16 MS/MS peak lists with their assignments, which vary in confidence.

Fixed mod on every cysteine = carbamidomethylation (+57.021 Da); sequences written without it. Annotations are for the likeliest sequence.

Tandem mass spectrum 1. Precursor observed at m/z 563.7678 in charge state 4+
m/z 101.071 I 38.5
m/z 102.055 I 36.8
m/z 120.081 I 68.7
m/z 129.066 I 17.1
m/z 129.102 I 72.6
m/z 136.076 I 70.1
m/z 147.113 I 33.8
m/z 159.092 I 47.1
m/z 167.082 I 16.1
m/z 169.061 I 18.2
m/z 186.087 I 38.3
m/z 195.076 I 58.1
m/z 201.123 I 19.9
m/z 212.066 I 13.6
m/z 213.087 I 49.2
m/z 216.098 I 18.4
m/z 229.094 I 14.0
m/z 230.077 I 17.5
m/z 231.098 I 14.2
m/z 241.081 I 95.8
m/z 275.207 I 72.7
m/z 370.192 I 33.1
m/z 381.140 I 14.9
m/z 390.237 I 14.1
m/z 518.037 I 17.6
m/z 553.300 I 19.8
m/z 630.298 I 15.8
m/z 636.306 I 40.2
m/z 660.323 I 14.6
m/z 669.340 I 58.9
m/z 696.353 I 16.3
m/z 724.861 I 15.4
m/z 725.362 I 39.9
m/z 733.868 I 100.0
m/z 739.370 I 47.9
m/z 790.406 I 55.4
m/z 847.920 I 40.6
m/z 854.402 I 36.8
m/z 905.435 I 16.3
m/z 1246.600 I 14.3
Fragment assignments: 101.071 -> Q immonium, 102.055 -> a1, 129.102 -> y1-18, 136.076 -> Y immonium, 147.113 -> y1, 159.092 -> W immonium, 186.087 -> internal-AN, 229.094 -> internal-NN, 230.077 -> internal-ND, 231.098 -> a2, 241.081 -> b2-18, 275.207 -> y2, 370.192 -> y5^2, 390.237 -> y3, 553.300 -> y4, 669.340 -> y10^2, 724.861 -> y11-18^2, 725.362 -> y11-17^2, 733.868 -> y11^2, 739.370 -> y5, 790.406 -> y12^2, 847.920 -> y13^2, 854.402 -> y6
Match: EEANNDLENKIQDWYDKK (almost certain)

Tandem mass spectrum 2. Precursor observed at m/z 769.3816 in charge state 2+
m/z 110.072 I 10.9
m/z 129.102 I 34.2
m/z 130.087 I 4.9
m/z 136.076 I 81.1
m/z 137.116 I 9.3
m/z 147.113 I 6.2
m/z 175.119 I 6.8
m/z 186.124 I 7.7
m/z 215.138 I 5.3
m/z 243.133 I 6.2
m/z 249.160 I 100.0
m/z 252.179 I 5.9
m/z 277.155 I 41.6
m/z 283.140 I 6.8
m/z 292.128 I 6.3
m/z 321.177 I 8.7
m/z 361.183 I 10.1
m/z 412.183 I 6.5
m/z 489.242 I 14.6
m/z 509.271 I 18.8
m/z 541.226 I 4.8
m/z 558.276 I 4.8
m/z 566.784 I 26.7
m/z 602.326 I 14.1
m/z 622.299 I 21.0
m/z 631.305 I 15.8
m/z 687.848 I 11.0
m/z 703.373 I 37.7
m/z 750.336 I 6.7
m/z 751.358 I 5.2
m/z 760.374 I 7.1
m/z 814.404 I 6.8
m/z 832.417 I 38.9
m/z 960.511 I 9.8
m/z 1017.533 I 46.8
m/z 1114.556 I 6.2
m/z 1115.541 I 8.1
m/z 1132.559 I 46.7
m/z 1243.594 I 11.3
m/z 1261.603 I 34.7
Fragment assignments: 136.076 -> Y immonium, 186.124 -> internal-GK, 215.138 -> internal-TL, 243.133 -> internal-LE, 249.160 -> a2, 277.155 -> b2, 361.183 -> y3, 489.242 -> y4, 509.271 -> y9^2, 558.276 -> y10-17^2, 566.784 -> y10^2, 602.326 -> y5, 622.299 -> y11-18^2, 631.305 -> y11^2, 687.848 -> y12^2, 703.373 -> y6, 760.374 -> precursor-18^2, 814.404 -> y7-18, 832.417 -> y7, 960.511 -> y8, 1017.533 -> y9, 1114.556 -> y10-18, 1115.541 -> y10-17, 1132.559 -> y10, 1243.594 -> y11-18, 1261.603 -> y11
Match: YLEN[Deamidated]GKETLQRAD (almost certain)

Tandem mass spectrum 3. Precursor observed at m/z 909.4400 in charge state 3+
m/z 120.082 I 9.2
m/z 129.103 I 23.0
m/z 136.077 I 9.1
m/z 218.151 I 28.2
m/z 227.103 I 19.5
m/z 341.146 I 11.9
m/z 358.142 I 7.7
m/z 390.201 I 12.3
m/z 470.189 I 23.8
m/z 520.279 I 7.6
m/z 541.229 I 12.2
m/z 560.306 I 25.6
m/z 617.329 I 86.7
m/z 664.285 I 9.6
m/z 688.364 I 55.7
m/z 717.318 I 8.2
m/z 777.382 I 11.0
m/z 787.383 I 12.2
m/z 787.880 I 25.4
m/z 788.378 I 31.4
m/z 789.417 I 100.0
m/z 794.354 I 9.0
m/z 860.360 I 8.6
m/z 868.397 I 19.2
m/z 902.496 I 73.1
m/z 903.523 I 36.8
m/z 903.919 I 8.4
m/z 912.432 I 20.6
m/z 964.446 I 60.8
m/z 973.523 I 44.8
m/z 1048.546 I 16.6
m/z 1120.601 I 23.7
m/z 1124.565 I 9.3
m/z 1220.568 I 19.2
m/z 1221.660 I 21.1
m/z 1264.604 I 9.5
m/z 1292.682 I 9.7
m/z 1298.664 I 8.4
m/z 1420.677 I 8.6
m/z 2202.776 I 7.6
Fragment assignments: 120.082 -> F immonium, 129.103 -> y1-18, 136.077 -> Y immonium, 218.151 -> y2, 227.103 -> internal-PE, 341.146 -> internal-PEN, 358.142 -> internal-PEM, 390.201 -> y4, 470.189 -> internal-PENE, 520.279 -> b4, 541.229 -> internal-PENEA, 560.306 -> y6, 617.329 -> y7, 688.364 -> y8, 717.318 -> b12^2, 789.417 -> y9, 794.354 -> b14-18^2, 902.496 -> y10, 964.446 -> b8, 973.523 -> y11, 1120.601 -> y12, 1221.660 -> y13, 1292.682 -> y14
Match: KIYDSPEMPENEATFAITAGGIGDAK with an M+1 precursor (highly likely)

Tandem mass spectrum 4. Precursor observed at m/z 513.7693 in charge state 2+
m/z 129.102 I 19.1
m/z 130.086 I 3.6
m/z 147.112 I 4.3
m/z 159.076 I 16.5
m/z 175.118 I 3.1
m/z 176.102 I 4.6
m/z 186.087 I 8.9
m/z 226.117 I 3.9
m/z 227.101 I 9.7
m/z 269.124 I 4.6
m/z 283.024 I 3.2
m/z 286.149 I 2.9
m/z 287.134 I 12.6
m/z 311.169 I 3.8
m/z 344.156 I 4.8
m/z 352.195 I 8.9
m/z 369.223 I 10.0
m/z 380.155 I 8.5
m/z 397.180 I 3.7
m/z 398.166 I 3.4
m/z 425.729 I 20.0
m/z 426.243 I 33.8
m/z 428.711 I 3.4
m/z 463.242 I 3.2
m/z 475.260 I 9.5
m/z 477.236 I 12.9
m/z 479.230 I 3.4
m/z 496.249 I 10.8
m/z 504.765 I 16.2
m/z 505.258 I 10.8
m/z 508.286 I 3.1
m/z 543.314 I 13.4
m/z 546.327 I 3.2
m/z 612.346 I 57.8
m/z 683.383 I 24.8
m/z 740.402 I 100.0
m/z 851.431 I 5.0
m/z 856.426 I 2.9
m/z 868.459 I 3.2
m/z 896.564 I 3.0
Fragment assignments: 159.076 -> b2, 175.118 -> y1, 186.087 -> internal-GQ, 269.124 -> b3-18, 287.134 -> b3, 344.156 -> b4, 352.195 -> y3-17, 369.223 -> y3, 397.180 -> b5-18, 398.166 -> b5-17, 425.729 -> y9-18^2, 426.243 -> y4, 463.242 -> y10^2, 496.249 -> b6-18, 504.765 -> precursor-18^2, 505.258 -> precursor-17^2, 612.346 -> y6, 683.383 -> y7, 740.402 -> y8, 851.431 -> y9-17, 868.459 -> y9
Match: TGQGAVSGPPR (almost certain)

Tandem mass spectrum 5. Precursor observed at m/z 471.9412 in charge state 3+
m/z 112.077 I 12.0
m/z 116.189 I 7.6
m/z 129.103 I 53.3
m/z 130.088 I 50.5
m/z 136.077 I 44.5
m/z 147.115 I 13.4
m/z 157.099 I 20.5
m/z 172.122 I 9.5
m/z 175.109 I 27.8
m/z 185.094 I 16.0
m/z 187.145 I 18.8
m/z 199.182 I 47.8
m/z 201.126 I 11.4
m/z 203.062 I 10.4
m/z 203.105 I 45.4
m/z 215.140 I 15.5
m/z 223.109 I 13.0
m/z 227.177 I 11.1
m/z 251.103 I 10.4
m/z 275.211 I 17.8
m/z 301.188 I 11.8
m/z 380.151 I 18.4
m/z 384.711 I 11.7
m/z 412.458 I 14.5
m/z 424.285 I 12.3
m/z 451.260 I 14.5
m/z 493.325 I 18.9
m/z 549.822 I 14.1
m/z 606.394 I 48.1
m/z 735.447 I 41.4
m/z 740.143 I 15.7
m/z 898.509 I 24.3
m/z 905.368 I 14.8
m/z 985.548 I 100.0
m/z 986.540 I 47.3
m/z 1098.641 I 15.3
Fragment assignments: 129.103 -> y1-18, 130.088 -> y1-17, 136.077 -> Y immonium, 147.115 -> y1, 175.109 -> a2, 185.094 -> b2-18, 187.145 -> internal-TL-28, 199.182 -> internal-LL-28, 201.126 -> internal-LS, 203.105 -> b2, 215.140 -> internal-TL, 223.109 -> internal-SY-28, 227.177 -> internal-LL, 251.103 -> internal-SY, 275.211 -> y2, 380.151 -> internal-SYE, 493.325 -> y4, 549.822 -> y9^2, 735.447 -> y6, 898.509 -> y7, 985.548 -> y8, 1098.641 -> y9
Match: TTLLSYELAFKK (almost certain)

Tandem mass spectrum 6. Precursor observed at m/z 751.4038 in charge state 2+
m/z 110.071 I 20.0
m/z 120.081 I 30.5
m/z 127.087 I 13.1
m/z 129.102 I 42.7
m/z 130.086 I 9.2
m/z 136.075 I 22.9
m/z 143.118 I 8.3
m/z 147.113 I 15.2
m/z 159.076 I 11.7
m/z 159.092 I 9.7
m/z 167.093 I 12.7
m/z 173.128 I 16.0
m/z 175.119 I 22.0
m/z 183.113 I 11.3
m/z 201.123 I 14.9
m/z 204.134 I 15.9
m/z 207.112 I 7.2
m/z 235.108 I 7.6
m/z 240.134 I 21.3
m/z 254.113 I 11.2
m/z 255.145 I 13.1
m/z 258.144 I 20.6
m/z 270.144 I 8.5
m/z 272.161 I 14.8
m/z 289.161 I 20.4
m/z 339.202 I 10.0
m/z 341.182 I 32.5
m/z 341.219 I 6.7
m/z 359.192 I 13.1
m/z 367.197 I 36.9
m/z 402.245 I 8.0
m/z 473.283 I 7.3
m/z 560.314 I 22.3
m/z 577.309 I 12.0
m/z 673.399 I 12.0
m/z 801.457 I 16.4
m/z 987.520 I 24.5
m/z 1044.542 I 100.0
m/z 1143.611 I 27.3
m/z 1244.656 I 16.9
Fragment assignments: 159.076 -> b2, 173.128 -> internal-VT-28, 183.113 -> internal-VT-18, 201.123 -> internal-VT, 240.134 -> b3-18, 258.144 -> b3, 272.161 -> internal-ISA, 289.161 -> y3, 341.182 -> b4-18, 359.192 -> b4, 402.245 -> y4, 473.283 -> y5, 560.314 -> y6, 673.399 -> y7, 801.457 -> y8, 987.520 -> y10, 1044.542 -> y11, 1143.611 -> y12, 1244.656 -> y13
Match: ASVTVGGEQISAIGRG (almost certain)

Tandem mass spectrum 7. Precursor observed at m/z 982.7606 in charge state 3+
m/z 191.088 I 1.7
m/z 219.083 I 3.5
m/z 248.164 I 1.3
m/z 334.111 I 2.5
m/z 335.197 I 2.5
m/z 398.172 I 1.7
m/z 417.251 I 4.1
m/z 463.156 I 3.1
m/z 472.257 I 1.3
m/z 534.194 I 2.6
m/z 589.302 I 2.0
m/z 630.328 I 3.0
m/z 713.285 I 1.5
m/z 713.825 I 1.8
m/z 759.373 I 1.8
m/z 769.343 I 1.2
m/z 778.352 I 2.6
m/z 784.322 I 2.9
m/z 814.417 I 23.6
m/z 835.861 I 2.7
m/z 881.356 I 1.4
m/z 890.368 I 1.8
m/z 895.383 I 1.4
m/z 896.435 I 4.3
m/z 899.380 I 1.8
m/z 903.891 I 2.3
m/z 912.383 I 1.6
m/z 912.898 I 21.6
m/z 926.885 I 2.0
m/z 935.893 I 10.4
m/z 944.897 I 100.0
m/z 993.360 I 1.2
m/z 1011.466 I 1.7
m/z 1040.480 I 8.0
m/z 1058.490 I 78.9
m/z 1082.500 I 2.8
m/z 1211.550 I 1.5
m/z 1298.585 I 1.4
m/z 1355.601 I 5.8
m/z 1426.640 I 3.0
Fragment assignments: 191.088 -> internal-M[Oxidation]A-28, 219.083 -> internal-M[Oxidation]A, 248.164 -> y2, 334.111 -> internal-M[Oxidation]AD, 335.197 -> y3, 463.156 -> internal-M[Oxidation]ADE, 472.257 -> y4, 630.328 -> y6, 713.825 -> y14^2, 759.373 -> y7, 769.343 -> y15-18^2, 778.352 -> y15^2, 835.861 -> y16^2, 896.435 -> y8, 912.898 -> y18-64^2, 935.893 -> y18-18^2, 944.897 -> y18^2, 1011.466 -> y9, 1082.500 -> y10, 1211.550 -> y11, 1298.585 -> y12, 1355.601 -> y13, 1426.640 -> y14
Match: STFESKSYKM[Oxidation]ADEAGSEADHEGTHSTK (almost certain)

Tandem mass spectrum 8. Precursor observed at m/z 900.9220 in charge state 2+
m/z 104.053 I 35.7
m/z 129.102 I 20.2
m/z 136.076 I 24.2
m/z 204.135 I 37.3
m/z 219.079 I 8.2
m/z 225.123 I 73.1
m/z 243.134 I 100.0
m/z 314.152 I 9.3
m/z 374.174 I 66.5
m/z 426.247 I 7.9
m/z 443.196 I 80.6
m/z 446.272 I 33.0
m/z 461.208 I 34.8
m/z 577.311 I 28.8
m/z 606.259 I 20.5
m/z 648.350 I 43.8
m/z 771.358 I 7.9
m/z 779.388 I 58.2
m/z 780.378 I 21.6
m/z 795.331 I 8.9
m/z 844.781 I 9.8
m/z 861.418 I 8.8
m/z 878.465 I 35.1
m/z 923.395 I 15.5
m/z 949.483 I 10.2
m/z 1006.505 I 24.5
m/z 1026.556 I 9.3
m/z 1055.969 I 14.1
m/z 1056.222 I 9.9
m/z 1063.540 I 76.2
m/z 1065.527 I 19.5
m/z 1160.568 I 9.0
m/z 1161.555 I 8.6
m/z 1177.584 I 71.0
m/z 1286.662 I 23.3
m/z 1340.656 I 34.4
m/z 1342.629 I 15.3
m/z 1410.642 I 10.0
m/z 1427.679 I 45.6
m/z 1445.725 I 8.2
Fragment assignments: 104.053 -> M immonium, 136.076 -> Y immonium, 219.079 -> internal-MS, 225.123 -> b2-18, 243.134 -> b2, 374.174 -> b3, 443.196 -> b4-18, 446.272 -> y4, 461.208 -> b4, 577.311 -> y5, 606.259 -> b5-18, 648.350 -> y6, 771.358 -> y15-17^2, 779.388 -> y7, 795.331 -> b7, 861.418 -> y8-17, 878.465 -> y8, 923.395 -> b9, 949.483 -> y9, 1006.505 -> y10, 1063.540 -> y11, 1160.568 -> y12-17, 1177.584 -> y12, 1340.656 -> y13, 1410.642 -> y14-17, 1427.679 -> y14
Match: [Acetyl]-SIMSYNGGAVMAMKGKN (almost certain)

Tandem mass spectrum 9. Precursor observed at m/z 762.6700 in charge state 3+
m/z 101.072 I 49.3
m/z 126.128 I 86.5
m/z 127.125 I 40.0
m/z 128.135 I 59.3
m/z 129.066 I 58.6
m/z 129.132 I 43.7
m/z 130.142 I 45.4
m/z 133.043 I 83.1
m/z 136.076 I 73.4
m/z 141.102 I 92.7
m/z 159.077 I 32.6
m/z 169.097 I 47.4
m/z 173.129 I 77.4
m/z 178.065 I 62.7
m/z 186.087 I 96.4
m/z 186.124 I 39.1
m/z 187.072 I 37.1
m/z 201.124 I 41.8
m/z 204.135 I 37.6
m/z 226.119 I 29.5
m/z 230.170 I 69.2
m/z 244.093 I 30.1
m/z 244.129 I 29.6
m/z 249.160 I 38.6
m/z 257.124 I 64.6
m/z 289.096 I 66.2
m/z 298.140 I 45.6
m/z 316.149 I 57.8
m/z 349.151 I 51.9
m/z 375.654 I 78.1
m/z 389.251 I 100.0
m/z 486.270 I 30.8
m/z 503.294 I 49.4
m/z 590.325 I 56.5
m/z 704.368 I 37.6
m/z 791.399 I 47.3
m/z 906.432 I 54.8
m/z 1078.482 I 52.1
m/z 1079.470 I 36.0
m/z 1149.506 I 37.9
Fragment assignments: 101.072 -> Q immonium, 133.043 -> C(cam) immonium, 136.076 -> Y immonium, 173.129 -> a2, 201.124 -> b2, 244.093 -> internal-DAG, 244.129 -> y2-17, 257.124 -> internal-QAG, 298.140 -> b3-18, 316.149 -> b3, 389.251 -> y3, 486.270 -> y4-17, 503.294 -> y4, 590.325 -> y5, 704.368 -> y6, 791.399 -> y7, 906.432 -> y8, 1078.482 -> y10, 1149.506 -> y11
Match: LSDAGQ[Deamidated]YLCQAGDDSNSNKKN (about even); alternatively LSDAGQYLCQ[Deamidated]AGDDSNSNKKN (about even); alternatively LSDAGQYLCQAGDDSNSNKKN with an M+1 precursor (less likely)

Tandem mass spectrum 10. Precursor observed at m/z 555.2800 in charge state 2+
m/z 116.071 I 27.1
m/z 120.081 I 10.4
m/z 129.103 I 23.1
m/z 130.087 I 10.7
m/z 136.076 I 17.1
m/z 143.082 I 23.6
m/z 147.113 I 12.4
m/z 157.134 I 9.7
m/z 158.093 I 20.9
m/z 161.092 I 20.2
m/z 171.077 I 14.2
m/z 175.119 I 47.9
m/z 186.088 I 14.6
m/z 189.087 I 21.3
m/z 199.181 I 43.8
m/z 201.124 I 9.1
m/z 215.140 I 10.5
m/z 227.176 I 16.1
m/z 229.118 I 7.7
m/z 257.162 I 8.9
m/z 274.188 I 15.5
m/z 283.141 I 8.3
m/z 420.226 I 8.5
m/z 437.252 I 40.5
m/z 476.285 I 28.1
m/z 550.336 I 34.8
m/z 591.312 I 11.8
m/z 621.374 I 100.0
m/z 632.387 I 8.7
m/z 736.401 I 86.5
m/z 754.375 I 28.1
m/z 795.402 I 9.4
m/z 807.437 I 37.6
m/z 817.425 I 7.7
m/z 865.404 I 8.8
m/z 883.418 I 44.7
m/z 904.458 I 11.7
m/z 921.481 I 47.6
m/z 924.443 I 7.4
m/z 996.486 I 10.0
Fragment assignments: 136.076 -> Y immonium, 158.093 -> y1-17, 161.092 -> a2, 171.077 -> b2-18, 175.119 -> y1, 186.088 -> internal-NA, 189.087 -> b2, 257.162 -> y2-17, 274.188 -> y2, 420.226 -> y3-17, 437.252 -> y3, 550.336 -> y4, 621.374 -> y5, 736.401 -> y6, 807.437 -> y7, 904.458 -> y8-17, 921.481 -> y8
Match: STNADALYVR (almost certain)

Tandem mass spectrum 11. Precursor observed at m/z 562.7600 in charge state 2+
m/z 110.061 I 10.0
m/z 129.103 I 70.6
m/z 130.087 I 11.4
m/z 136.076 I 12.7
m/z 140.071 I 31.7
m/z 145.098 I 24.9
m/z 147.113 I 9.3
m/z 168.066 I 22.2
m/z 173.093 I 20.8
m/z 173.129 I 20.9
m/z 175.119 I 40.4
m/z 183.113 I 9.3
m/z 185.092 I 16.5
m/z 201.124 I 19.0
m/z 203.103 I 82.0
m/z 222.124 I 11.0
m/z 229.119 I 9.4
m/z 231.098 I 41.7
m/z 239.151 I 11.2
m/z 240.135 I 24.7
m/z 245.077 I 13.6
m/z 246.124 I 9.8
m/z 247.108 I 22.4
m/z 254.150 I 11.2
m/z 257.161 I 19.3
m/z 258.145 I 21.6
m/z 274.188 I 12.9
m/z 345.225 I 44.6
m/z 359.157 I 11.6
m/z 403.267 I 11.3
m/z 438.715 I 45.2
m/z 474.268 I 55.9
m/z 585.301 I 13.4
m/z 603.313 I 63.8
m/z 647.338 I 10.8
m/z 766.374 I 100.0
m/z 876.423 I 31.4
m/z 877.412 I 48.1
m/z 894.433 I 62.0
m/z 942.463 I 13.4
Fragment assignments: 136.076 -> Y immonium, 175.119 -> y1, 203.103 -> a2, 231.098 -> b2, 257.161 -> y2-17, 274.188 -> y2, 345.225 -> y3, 359.157 -> b3, 438.715 -> y7-18^2, 474.268 -> y4, 585.301 -> y5-18, 603.313 -> y5, 766.374 -> y6, 876.423 -> y7-18, 877.412 -> y7-17, 894.433 -> y7
Match: TEQYEEAVR (highly likely)

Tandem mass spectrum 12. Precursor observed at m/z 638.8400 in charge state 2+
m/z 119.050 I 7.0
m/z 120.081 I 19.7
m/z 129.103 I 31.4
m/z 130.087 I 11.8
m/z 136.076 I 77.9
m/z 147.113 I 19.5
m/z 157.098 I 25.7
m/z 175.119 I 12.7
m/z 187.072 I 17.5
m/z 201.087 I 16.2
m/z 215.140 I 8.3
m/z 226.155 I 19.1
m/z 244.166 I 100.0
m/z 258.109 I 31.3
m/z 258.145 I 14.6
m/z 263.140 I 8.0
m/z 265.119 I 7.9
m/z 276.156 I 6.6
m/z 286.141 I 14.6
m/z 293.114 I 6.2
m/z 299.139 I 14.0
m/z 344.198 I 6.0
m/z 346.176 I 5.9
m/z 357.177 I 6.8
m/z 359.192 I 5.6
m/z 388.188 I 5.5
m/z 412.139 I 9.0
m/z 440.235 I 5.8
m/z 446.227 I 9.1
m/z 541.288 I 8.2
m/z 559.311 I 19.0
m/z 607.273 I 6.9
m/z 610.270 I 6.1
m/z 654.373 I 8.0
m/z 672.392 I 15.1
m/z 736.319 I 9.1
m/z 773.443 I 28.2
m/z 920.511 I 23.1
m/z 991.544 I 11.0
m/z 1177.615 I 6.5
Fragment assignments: 120.081 -> F immonium, 129.103 -> a2, 130.087 -> y1-17, 147.113 -> y1, 157.098 -> b2, 187.072 -> internal-GE, 201.087 -> internal-EA, 215.140 -> internal-TI, 226.155 -> y2-18, 244.166 -> y2, 258.109 -> internal-GEA, 258.145 -> a3, 286.141 -> b3, 357.177 -> b4, 359.192 -> y3, 446.227 -> y4, 559.311 -> y5, 672.392 -> y6, 773.443 -> y7, 920.511 -> y8, 991.544 -> y9, 1177.615 -> y11
Match: VGEAFTILSDPK (almost certain)

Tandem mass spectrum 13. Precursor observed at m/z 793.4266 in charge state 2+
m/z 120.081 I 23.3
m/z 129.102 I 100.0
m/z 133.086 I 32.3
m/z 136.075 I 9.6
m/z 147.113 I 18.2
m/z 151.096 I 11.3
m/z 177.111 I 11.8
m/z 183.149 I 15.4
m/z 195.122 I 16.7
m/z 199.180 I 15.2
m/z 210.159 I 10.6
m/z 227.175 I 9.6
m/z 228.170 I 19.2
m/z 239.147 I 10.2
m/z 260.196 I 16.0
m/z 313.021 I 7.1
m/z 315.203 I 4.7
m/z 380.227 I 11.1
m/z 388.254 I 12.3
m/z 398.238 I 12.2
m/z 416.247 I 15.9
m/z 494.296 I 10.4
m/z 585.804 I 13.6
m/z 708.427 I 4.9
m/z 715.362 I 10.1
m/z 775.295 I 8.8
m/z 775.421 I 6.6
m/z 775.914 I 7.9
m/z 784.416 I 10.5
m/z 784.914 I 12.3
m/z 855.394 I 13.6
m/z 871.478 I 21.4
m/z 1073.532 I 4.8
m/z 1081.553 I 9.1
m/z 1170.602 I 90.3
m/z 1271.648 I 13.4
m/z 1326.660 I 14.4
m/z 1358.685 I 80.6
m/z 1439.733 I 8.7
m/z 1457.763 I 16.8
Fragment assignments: 120.081 -> F immonium, 129.102 -> y1-18, 136.075 -> Y immonium, 147.113 -> y1, 210.159 -> b2-18, 228.170 -> b2, 260.196 -> y2, 315.203 -> b3, 388.254 -> a4, 398.238 -> b4-18, 416.247 -> b4, 494.296 -> y4, 585.804 -> y10^2, 708.427 -> y6, 715.362 -> b7, 784.416 -> precursor-18^2, 784.914 -> precursor-17^2, 871.478 -> y7, 1073.532 -> y9, 1170.602 -> y10, 1271.648 -> y11, 1326.660 -> b12, 1358.685 -> y12, 1439.733 -> b13, 1457.763 -> y13
Match: KVSTPSDYTLSFLK (almost certain)

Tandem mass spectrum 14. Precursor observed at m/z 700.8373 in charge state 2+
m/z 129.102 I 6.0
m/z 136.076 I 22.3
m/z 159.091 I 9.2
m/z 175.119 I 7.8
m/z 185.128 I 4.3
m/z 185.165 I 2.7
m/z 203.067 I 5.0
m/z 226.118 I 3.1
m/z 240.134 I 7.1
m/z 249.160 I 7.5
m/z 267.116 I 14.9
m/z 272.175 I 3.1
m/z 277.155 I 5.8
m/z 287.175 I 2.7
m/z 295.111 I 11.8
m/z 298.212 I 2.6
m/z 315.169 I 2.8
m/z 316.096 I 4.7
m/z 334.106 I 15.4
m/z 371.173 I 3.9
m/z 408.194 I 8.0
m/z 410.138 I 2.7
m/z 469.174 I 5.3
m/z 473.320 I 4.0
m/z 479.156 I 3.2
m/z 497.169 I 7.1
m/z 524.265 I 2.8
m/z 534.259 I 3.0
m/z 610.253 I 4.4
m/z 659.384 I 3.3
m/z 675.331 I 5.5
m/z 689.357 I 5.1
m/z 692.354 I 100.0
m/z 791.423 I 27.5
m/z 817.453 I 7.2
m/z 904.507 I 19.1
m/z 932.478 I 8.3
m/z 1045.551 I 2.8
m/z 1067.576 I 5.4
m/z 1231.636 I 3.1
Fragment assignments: 136.076 -> Y immonium, 175.119 -> y1, 203.067 -> b2, 240.134 -> internal-PAA, 249.160 -> internal-YL-28, 267.116 -> internal-MY-28, 277.155 -> internal-YL, 295.111 -> internal-MY, 316.096 -> b3-18, 334.106 -> b3, 371.173 -> internal-PAAM, 408.194 -> internal-MYL, 410.138 -> internal-DMY, 469.174 -> a4, 479.156 -> b4-18, 497.169 -> b4, 524.265 -> y4, 610.253 -> b5, 675.331 -> y6-17, 692.354 -> y6, 791.423 -> y7, 904.507 -> y8, 1067.576 -> y9
Match: SDMYLVPAAMFR (almost certain)

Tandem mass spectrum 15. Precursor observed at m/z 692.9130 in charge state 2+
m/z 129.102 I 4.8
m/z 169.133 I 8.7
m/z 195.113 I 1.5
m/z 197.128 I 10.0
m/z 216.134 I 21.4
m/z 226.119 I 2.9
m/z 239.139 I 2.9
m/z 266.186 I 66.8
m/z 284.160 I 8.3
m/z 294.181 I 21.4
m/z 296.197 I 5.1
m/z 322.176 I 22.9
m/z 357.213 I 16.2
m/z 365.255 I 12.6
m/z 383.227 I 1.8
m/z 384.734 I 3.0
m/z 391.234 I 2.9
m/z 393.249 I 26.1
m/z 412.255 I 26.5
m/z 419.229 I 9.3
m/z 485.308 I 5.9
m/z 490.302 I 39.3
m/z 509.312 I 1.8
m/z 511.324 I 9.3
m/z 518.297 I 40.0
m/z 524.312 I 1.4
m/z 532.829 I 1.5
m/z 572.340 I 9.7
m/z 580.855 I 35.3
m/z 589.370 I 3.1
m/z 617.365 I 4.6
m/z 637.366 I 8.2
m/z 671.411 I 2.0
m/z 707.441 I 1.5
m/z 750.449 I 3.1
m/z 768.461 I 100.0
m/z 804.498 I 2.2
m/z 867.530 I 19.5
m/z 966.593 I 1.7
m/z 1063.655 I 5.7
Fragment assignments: 195.113 -> internal-PP, 197.128 -> a2, 216.134 -> internal-SK, 226.119 -> internal-PGA, 284.160 -> internal-PVS, 294.181 -> a3, 296.197 -> internal-PVV, 322.176 -> b3, 357.213 -> y4, 383.227 -> internal-VPVS, 384.734 -> y8^2, 391.234 -> a4, 393.249 -> internal-PPVV, 412.255 -> internal-PVSK, 419.229 -> b4, 485.308 -> y5, 490.302 -> a5, 518.297 -> b5, 572.340 -> y6, 580.855 -> y12^2, 589.370 -> a6, 617.365 -> b6, 671.411 -> y7, 750.449 -> y8-18, 768.461 -> y8, 867.530 -> y9, 966.593 -> y10, 1063.655 -> y11
Match: [Gln->pyro-Glu]-QLPPVVPVSKPGAL (almost certain)

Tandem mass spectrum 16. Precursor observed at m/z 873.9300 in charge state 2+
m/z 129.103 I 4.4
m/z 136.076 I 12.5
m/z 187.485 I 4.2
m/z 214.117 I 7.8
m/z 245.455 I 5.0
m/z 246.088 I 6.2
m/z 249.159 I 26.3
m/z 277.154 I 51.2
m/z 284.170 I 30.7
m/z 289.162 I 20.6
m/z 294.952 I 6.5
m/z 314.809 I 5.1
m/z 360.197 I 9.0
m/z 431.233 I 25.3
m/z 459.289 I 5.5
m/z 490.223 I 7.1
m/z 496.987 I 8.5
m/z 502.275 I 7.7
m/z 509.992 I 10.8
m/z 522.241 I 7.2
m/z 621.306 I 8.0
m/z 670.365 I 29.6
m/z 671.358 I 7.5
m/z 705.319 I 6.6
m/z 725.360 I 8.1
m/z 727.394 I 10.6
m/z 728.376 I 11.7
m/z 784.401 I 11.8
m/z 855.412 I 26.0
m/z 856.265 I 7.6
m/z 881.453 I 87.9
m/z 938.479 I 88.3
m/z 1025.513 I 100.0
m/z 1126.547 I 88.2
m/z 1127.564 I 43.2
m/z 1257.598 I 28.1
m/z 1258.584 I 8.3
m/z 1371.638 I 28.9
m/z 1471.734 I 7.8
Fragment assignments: 136.076 -> Y immonium, 214.117 -> internal-VN, 246.088 -> internal-NM, 249.159 -> a2, 277.154 -> b2, 289.162 -> y3, 360.197 -> y4, 431.233 -> y5, 502.275 -> y6, 621.306 -> b5, 670.365 -> y8, 705.319 -> b6-17, 727.394 -> y9, 784.401 -> y10, 881.453 -> y11, 938.479 -> y12, 1025.513 -> y13, 1126.547 -> y14, 1257.598 -> y15, 1371.638 -> y16
Match: LYVNMTSGPGGPAAAAGGR (almost certain)

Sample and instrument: The sample was taken from Homo sapiens. Fragmentation was carried out by HCD.